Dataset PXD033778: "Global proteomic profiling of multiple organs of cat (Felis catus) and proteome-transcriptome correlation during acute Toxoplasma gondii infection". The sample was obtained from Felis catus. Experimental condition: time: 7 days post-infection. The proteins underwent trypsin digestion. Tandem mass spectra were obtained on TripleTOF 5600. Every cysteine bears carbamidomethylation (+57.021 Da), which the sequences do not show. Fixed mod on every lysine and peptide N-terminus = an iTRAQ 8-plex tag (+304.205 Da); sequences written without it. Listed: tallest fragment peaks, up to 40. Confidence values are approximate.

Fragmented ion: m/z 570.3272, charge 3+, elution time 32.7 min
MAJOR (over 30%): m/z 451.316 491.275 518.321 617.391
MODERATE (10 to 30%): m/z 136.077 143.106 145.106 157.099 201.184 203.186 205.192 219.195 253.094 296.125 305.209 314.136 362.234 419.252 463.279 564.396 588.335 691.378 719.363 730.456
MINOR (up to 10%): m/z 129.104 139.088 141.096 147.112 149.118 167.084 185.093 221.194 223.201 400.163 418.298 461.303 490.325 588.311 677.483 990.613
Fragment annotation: 296.13 -> int PSE-H2O | 305.21 -> cleaved tag | 314.14 -> int PSE | 362.23 -> b1 | 463.28 -> a2 | 491.28 -> b2 | 564.40 -> y2 | 588.34 -> b3 | 677.48 -> y3 | 691.38 -> a4 | 719.36 -> b4 | 990.61 -> y6
Best candidate: GEPMPSELKL
Match confidence: 99%
Chemical formula: C62[13C]14H129N17[15N]2O22S
Calculated mass: 1707.9691 Da
Mass error: -5.4 ppm
Matched intensity: 44%
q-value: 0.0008
Protein match: Glyoxylate and hydroxypyruvate reductase (GRHPR, A0ABI7WNE2)
Position in protein: 417-426
Species: Felis catus